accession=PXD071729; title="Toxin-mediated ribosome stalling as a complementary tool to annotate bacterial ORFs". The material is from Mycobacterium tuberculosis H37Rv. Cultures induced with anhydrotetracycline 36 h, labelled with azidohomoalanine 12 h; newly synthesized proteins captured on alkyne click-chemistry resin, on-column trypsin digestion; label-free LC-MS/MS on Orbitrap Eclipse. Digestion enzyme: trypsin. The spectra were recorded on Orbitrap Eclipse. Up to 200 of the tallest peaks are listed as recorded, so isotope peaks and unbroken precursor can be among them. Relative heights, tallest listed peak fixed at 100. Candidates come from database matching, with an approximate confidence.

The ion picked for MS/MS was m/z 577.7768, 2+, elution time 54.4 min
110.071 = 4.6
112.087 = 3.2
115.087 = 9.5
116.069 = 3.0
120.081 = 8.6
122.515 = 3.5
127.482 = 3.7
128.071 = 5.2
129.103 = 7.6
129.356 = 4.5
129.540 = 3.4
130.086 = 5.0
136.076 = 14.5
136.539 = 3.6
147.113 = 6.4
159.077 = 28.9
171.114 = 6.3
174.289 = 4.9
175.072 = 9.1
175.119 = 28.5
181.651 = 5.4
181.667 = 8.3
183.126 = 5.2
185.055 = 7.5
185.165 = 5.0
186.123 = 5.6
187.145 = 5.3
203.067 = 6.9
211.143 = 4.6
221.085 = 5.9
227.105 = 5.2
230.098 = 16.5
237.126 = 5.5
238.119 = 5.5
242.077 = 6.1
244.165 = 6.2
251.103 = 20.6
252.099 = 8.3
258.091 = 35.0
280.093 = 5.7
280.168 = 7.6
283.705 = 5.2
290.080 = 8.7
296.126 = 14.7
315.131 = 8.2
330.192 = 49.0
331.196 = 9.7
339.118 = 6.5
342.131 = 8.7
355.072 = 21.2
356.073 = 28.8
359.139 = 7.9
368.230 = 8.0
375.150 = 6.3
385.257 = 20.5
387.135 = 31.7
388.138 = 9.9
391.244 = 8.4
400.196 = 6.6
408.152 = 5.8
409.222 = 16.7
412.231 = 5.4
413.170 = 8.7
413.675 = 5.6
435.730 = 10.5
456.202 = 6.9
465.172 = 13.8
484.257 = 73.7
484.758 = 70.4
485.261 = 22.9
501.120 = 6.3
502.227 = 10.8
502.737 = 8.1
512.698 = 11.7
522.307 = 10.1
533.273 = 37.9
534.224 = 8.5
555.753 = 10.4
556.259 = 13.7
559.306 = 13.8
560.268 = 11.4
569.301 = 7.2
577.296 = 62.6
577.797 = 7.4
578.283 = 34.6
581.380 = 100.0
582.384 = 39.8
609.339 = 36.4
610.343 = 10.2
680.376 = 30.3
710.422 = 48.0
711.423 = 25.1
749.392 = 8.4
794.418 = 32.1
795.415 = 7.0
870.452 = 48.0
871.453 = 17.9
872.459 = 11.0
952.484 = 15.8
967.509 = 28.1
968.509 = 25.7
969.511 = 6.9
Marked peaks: 175.119 (y1 +R), 409.222 (y3 +FS), 522.307 (y4 +I), 609.339 (y5 +S), 680.376 (y6 +A), 794.418 (y7 +N), 952.484 (y9 +GT), 203.067 (b2 +DS), 185.055 (b2-H2O), 242.077 (b3-H2O), 175.072 (a2), 112.087 (immonium R-NH3), 120.081 (immonium F), 610.343 (y5 isotope), 795.415 (y7 isotope)
Interpretation: DSGTNASIFSR (confidence 99%)
Mods: none
Elemental formula: C47H75N15O19
Calculated monoisotopic mass: 1153.5364 Da
Precursor mass error: +2.3 ppm
Protein: Conserved protein (Rv2387, P71757)
Position in protein: 229-239
Residues the ladder does not order: D1-S2, G3-T4, F9-S10
Probable co-eluting peptide: DAPC[+57.0215]EPVPIR, 2+, precursor 577.29. Ions: 385.257 (y3), 581.380 (y5), 710.422 (y6), 870.452 (y7), 967.509 (y8)